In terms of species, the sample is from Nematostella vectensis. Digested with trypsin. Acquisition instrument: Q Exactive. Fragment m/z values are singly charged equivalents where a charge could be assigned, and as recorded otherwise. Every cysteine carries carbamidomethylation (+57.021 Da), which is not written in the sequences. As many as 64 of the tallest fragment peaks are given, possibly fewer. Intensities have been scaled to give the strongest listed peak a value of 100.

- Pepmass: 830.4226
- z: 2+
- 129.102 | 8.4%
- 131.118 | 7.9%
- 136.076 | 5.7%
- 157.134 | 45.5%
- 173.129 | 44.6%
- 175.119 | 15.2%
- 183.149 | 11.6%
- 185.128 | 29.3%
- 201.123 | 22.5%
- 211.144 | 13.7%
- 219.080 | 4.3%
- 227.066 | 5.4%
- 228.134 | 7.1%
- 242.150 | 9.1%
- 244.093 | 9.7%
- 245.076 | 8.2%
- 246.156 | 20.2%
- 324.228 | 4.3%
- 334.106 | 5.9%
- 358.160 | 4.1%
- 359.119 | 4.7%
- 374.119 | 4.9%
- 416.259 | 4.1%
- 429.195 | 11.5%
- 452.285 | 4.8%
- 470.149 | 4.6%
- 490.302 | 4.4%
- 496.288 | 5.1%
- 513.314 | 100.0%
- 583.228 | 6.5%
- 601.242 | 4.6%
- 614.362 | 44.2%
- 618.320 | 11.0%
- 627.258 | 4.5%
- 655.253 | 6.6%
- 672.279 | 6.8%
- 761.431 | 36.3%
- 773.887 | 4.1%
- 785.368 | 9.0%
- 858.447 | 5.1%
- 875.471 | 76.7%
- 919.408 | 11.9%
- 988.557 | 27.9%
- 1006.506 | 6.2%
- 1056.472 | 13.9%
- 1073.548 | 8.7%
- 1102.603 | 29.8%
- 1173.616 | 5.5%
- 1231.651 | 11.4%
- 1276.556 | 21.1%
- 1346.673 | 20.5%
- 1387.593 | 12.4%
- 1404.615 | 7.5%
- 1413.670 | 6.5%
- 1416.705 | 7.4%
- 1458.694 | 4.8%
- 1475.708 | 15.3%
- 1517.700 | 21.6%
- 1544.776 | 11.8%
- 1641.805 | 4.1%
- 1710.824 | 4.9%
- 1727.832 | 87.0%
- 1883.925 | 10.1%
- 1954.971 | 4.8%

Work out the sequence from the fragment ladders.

A precursor at m/z 830.4226 with charge 2+ means a neutral mass of 1658.831 Da.

y series from the C-terminal end, starting value H2O + H+ (19.018):
y1 175.119: +156.101 = R
y2 246.156: +71.037 = A
y4 416.259: +170.103 = a mass that would fit A + V, or G + L/I
y5 513.314: +97.055 = P
y6 614.362: +101.048 = T
y7 761.431: +147.069 = F
y8 875.471: +114.040 = N
y9 988.557: +113.086 = L/I
y10 1102.603: +114.046 = N
y11 1231.651: +129.048 = E
y12 1346.673: +115.022 = D
y13 1475.708: +129.035 = E
Delta mass, final y ion to intact peptide (MH+): 184.13 = a mass that would fit A + L/I

b ions read from the N-terminal end; the starting point is a proton (1.007):
b2 185.128: +184.121 = a mass that would fit A + L/I
b4 429.195: +244.067 = a mass that would fit D + E
b6 672.279: +243.084 = a mass that would fit D + Q, or E + N, or G + W
b7 785.368: +113.089 = L/I

So far the sequence reads [184.121 Da]EDENLNFTP[170.103 Da]AR, with masses in place of the unread parts. Leu and Ile weigh the same, so both are written L.

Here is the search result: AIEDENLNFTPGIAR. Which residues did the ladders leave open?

AI accounts for the 184.121 gap (calc. 184.121).
GI accounts for the 170.103 gap (calc. 170.106).
Peptide mass: 1658.826 Da (calculated).

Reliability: 99%
Explained peaks: 157.134 [a2]; 175.119 [y1]; 185.128 [b2]; 227.066 [ED-H2O internal]; 228.134 [NL internal]; 242.150 [GIA internal]; 244.093 [EN internal]; 245.076 [ED internal]; 246.156 [y2]; 358.160 [IED internal]; 359.119 [DEN internal]; 374.119 [EDE internal]; 416.259 [y4]; 429.195 [b4]; 496.288 [y5-NH3]; 513.314 [y5]; 614.362 [y6]; 655.253 [b6-NH3]; 672.279 [b6]; 761.431 [y7]; 785.368 [b7]; 858.447 [y8-NH3]; 875.471 [y8]; 988.557 [y9]; 1102.603 [y10]; 1231.651 [y11]; 1346.673 [y12]; 1458.694 [y13-NH3]; 1475.708 [y13]